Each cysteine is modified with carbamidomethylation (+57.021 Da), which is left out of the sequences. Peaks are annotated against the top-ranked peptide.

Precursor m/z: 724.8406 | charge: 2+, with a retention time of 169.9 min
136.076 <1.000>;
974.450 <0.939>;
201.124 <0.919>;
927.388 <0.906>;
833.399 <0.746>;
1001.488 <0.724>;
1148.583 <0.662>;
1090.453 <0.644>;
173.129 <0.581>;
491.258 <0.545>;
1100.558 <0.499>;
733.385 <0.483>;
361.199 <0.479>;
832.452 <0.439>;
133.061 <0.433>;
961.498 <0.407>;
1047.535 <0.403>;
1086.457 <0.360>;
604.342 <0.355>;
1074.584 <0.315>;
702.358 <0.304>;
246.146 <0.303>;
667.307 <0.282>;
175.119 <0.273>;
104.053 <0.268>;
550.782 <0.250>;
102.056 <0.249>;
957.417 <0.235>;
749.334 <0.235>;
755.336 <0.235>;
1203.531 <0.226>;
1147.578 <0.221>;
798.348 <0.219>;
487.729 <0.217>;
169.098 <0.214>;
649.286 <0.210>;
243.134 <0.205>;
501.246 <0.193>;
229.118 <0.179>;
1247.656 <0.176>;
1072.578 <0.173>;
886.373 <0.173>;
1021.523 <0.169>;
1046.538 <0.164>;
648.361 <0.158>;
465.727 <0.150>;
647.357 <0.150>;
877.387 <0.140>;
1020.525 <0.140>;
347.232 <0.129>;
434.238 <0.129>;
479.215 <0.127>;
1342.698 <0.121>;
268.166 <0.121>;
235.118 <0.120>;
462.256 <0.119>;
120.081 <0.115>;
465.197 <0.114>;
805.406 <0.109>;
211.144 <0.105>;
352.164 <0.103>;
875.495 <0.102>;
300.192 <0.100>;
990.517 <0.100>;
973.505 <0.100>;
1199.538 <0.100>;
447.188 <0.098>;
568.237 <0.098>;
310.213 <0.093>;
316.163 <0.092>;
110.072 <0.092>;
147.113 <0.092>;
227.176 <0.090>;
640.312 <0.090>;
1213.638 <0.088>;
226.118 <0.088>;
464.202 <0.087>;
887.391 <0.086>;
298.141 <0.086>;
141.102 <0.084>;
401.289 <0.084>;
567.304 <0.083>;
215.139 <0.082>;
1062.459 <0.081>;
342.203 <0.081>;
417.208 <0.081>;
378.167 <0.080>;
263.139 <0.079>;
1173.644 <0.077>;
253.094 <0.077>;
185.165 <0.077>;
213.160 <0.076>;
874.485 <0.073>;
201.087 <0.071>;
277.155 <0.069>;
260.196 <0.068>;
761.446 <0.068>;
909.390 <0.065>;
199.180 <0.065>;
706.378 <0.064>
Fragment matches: 133.06: y1; 246.15: y2; 253.09: b2; 352.16: b3; 568.24: b5; 667.31: b6; 798.35: b7; 927.39: b8; 464.20: b8(2+); 1090.45: b9; 1203.53: b10; 229.12: y2-NH3; 342.20: y3-NH3; 1062.46: a9; 447.19: int. DTVM; 102.06: E immonium; 104.05: M immonium; 110.07: H immonium; 136.08: Y immonium
Ranking: {"DHVDTVMEYLLN": "very strong"}
Monoisotopic mass: 1447.6653 Da; Share of listed intensity explained: 24%; Bond coverage: 9 of 11; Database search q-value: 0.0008; Observed mass: 1447.667 Da; Termini: one end was not made by the enzyme; Residues the ladder does not order: D1-H2, D4-T5

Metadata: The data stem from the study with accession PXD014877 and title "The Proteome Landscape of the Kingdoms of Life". Experimental condition: organism: Gallus gallus; fraction: high-pH fraction 7. Proteins were proteolysed with trypsin. Fragmentation by HCD; spectra measured on Q Exactive.